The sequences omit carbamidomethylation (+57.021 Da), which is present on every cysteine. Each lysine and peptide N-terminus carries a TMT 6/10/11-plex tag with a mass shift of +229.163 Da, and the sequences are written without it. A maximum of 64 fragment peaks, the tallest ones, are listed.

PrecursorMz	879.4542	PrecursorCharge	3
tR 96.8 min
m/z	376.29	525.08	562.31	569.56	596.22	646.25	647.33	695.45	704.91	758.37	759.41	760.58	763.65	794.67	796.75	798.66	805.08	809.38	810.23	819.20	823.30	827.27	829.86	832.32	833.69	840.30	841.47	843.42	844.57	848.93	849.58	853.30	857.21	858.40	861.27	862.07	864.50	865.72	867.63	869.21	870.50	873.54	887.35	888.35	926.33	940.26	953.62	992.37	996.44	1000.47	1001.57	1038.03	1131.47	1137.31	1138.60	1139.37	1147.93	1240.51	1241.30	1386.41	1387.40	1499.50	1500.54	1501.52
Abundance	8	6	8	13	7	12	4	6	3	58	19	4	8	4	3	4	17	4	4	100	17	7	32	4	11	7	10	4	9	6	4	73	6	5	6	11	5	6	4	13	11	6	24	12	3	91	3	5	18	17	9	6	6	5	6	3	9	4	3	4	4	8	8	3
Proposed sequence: ITSDWCFSCIHIEPVWK
ID confidence: 99%
Formula: C116[13C]8H184N26[15N]2O31S2 | Error: +2.8 ppm | Share of listed intensity explained: 58% | Bonds covered: 11 of 16 | Protein: DnaJ homolog subfamily C member 16 (Dnajc16, Q80TN4) | Position in protein: 164-180 | Organism: Mus musculus | Precursor neutral mass: 2635.341 Da | Order not shown by the fragments: T2-D4, F7-C9, P14-V15
Peak annotations: 376.29 = y(1); 562.31 = y(2); 569.56 = y(7) 2+; 646.25 = b(4); 647.33 = b(4) 13C; 758.37 = y(4); 759.41 = y(4) 13C; 819.20 = b(11) 2+; 823.30 = y(11) 2+; 832.32 = b(5); 870.50 = y(5)-NH3; 887.35 = y(5); 888.35 = y(5) 13C; 940.26 = b(13) 2+; 992.37 = b(6); 996.44 = y(13) 2+; 1000.47 = y(6); 1001.57 = y(6) 13C; 1038.03 = b(15) 2+; 1147.93 = y(16) 2+; 1386.41 = b(9); 1387.40 = b(9) 13C; 1499.50 = b(10); 1500.54 = b(10) 13C

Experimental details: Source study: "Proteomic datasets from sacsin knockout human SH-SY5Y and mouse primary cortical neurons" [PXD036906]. The sample was sourced from Mus musculus. Proteins were digested with trypsin. Spectra were acquired by CID fragmentation. MS2 resolution: low (0.5 m/z tolerance).